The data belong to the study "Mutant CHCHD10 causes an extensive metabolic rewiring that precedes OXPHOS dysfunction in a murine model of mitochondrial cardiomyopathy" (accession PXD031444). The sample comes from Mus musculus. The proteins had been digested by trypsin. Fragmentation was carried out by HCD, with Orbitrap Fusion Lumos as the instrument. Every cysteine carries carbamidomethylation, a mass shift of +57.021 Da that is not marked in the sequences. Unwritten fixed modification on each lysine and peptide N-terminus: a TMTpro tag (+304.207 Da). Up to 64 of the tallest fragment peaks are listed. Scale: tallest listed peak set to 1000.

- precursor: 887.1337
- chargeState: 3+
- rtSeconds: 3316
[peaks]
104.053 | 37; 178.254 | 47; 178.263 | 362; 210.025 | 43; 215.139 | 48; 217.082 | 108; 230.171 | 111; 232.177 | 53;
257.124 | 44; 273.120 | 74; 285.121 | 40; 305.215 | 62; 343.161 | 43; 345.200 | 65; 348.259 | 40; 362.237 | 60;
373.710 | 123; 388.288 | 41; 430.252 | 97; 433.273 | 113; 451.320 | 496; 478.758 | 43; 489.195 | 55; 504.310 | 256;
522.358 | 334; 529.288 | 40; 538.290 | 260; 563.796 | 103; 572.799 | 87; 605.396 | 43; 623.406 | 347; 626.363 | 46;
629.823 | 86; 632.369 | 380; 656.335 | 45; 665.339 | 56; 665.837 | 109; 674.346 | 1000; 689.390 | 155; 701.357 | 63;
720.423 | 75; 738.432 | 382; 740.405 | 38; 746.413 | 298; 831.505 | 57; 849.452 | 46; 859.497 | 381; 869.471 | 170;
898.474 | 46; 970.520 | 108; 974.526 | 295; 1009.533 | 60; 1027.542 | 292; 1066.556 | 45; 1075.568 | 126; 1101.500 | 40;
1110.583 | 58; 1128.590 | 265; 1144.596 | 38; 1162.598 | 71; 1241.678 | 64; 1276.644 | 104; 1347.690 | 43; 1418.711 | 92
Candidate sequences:
- GAAQGGLDTSNAALTGTMDTAK: 99%
PTMs: only the fixed ones | Formula: C98[13C]14H189N27[15N]4O40S | Backbone bonds with an ion: 21 of 21 | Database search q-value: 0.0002 | Taxon: Mus musculus | Observed mass: 2658.379 Da
Interpreted peaks:
104.053	immonium M
215.139	int. LT
217.082	int. DT
257.124	int. AQG
273.120	int. SNA
305.215	cleaved tag
343.161	int. GGLD
362.237	b(1)+
433.273	b(2)+
451.320	y(1)+
504.310	b(3)+
522.358	y(2)+
605.396	y(3)-H2O+
623.406	y(3)+
632.369	b(4)+
689.390	b(5)+
720.423	y(4)-H2O+
738.432	y(4)+
746.413	b(6)+
831.505	a(7)+
859.497	b(7)+
869.471	y(5)+
970.520	y(6)+
974.526	b(8)+
1009.533	y(7)-H2O+
1027.542	y(7)+
1075.568	b(9)+
1110.583	y(8)-H2O+
1128.590	y(8)+
1144.596	b(10)-H2O+
1162.598	b(10)+
1241.678	y(9)+
1276.644	b(11)+
1347.690	b(12)+
1418.711	b(13)+